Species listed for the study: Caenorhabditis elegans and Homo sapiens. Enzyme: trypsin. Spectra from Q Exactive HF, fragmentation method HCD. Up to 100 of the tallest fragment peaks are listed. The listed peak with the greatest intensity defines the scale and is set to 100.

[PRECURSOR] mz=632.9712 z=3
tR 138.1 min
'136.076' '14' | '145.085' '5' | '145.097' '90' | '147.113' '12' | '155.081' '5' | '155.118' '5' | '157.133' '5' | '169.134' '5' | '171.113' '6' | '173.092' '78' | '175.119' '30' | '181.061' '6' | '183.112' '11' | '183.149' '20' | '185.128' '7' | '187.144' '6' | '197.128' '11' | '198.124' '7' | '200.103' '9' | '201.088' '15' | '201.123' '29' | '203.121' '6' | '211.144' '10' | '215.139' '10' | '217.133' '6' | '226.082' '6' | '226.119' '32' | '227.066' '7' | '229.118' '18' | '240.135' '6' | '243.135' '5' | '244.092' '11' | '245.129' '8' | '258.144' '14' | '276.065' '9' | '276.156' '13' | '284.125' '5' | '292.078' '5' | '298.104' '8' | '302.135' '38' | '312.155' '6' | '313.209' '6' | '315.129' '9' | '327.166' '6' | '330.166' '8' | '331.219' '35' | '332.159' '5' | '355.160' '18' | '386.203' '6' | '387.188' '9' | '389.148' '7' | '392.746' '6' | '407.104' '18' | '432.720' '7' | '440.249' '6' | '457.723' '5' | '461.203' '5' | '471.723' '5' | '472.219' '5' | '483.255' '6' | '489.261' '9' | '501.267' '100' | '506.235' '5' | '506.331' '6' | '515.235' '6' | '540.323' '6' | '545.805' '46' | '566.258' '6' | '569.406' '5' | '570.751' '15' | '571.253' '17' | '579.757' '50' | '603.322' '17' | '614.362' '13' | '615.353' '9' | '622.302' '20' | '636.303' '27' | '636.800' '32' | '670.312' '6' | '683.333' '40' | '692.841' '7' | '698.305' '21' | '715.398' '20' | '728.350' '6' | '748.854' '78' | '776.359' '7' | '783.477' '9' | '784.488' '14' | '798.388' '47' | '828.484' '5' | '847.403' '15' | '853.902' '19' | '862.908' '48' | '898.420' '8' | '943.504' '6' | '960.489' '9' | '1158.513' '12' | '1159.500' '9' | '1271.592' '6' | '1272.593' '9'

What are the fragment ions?
175.119 is y1, 331.219 is y2, 432.720 is y7^2+, 489.261 is y8^2+, 545.805 is y9^2+, 603.322 is y10^2+, 683.333 is y11^2+, 748.854 is y12^2+, 798.388 is y13^2+, 862.908 is y14^2+, 898.420 is y15^2+, 173.092 is b2, 302.135 is b3, 313.209 is y2-18, 847.403 is y7-17, 960.489 is y8-17, 853.902 is y14-18^2+, 155.081 is b2-18, 284.125 is b3-18, 145.097 is a2, 157.133 is int. LA-28, 185.128 is int. LA, 201.088 is int. AE, 201.123 is int. EV-28, 229.118 is int. EV, 276.065 is int. C[Carbamidomethyl]D, 292.078 is int. MC[Carbamidomethyl], 389.148 is int. C[Carbamidomethyl]DI, 407.104 is int. MC[Carbamidomethyl]D, 472.219 is int. EADR

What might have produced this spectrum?
TAEVMC[Carbamidomethyl]DILAFEADRR
Probability correct: 99%
Alternatives: none found
Apparently also in the isolation window: KTDSEHPFSEILAQDLTLPQEK (4+, m/z 632.33): 147.113 is y1, 276.156 is y2, 501.267 is y4, 715.398 is y6, 828.484 is y7, 943.504 is y8, 1158.513 is b10, 1271.592 is b11